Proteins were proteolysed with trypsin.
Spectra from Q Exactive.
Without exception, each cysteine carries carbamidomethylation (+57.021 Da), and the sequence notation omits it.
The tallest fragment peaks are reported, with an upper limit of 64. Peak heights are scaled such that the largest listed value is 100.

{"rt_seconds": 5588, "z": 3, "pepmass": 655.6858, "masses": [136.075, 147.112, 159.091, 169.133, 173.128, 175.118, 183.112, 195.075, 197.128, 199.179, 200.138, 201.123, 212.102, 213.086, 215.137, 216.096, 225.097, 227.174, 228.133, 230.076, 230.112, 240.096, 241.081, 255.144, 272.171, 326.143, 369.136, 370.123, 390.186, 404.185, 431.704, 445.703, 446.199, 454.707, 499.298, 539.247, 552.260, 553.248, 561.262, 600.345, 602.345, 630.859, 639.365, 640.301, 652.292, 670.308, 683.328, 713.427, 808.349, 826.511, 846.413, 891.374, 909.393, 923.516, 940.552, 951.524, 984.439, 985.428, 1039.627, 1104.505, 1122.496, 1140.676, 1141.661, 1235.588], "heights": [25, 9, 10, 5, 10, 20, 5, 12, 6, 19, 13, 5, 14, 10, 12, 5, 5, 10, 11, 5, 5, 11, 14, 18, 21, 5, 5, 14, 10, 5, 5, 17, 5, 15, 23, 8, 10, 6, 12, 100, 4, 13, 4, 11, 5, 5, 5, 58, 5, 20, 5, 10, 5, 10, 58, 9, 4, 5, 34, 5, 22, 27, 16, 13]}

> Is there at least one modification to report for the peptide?
Nope.

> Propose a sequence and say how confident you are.
- QEELTSHTVNLLTNIPR, 99%

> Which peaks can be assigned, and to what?
* 175.118 = y1
* 272.171 = y2
* 499.298 = y4
* 600.345 = y5
* 713.427 = y6
* 826.511 = y7
* 940.552 = y8
* 1039.627 = y9
* 1140.676 = y10
* 639.365 = y11 2+
* 255.144 = y2-NH3
* 923.516 = y8-NH3
* 630.859 = y11-NH3 2+
* 240.096 = b2-H2O
* 241.081 = b2-NH3
* 369.136 = b3-H2O
* 370.123 = b3-NH3
* 670.308 = b6-H2O
* 808.349 = b7-NH3
* 404.185 = b7-H2O 2+
* 909.393 = b8-NH3
* 454.707 = b8-H2O 2+
* 1122.496 = b10-NH3
* 561.262 = b10-H2O 2+
* 1235.588 = b11-NH3
* 230.112 = a2
* 173.128 = internal-TV-CO
* 183.112 = internal-TV-H2O
* 197.128 = internal-LT-H2O
* 199.179 = internal-LL-CO
* 200.138 = internal-NL-CO
* 201.123 = internal-TV
* 215.137 = internal-LT
* 216.096 = internal-TN
* 225.097 = internal-SH
* 227.174 = internal-LL
* 228.133 = internal-NL
* 326.143 = internal-TSH

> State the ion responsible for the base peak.
m/z: 600.345 | Ion: y5 | Description: the last 5 residues (TNIPR), charge 1+

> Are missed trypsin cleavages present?
It has none.

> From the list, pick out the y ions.
y1, y2, y4, y5, y6, y7, y8, y9, y10 and y11.